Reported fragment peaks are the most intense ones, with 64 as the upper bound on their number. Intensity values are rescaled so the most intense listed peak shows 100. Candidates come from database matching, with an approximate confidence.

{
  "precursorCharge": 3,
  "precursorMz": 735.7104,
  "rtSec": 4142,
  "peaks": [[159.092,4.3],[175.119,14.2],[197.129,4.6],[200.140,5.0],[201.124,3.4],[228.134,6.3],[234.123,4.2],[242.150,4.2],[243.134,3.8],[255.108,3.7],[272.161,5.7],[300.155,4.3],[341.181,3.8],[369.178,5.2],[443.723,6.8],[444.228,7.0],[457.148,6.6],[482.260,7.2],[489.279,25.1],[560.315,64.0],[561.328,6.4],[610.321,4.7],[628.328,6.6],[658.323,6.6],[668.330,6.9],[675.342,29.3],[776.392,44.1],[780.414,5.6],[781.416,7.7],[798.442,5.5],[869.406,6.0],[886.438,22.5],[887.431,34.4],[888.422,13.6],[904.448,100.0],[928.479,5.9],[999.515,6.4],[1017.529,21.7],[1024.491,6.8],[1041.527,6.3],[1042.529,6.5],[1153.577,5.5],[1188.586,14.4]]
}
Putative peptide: none found

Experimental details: Digestion protease: trypsin. Measured on Q Exactive HF (HCD).